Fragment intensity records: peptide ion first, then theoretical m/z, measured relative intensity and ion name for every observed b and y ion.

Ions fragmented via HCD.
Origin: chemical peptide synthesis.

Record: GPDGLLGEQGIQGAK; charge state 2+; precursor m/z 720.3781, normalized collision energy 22
147.11 6 y1
155.08 3 b2
218.15 2 y2
270.11 14 b3
275.17 16 y3
327.13 6 b4
403.23 12 y4
440.21 33 b5
516.31 3 y5
553.30 48 b6
573.34 14 y6
585.83 2 y12(2+)
610.32 6 b7
643.34 1 y13(2+)
691.87 5 y14(2+)
701.39 16 y7
739.36 8 b8
830.44 13 y8
867.42 6 b9
887.46 100 y9
924.44 2 b10
1000.54 58 y10
1037.53 6 b11
1113.63 5 y11
1165.58 6 b12
1170.65 7 y12
1222.61 1 b13
1285.67 4 y13
1293.64 5 b14

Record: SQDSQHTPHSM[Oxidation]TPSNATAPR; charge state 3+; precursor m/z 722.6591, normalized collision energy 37
175.12 7 y1
216.10 49 b2
272.17 10 y2
331.12 15 b3
407.21 10 y8(2+)
418.16 8 b4
444.26 11 y4
509.72 10 b9(2+)
515.29 10 y5
553.24 13 b10(2+)
629.34 12 y6
643.30 21 y12(2+)
691.83 10 y13(2+)
716.37 25 y7
742.35 8 y14(2+)
784.32 16 b7
813.42 100 y8
914.47 31 y9
1061.50 12 y10
1148.54 16 y11
1382.65 13 y13

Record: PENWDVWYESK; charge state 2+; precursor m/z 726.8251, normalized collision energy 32
147.11 74 y1
227.10 100 b2
234.14 76 y2
341.15 82 b3
363.19 39 y3
406.20 8 y6(2+)
526.25 71 y4
642.25 39 b5
712.33 77 y5
741.32 20 b6
811.40 34 y6
926.43 52 y7
1112.50 22 y8
1226.55 54 y9
1355.59 23 y10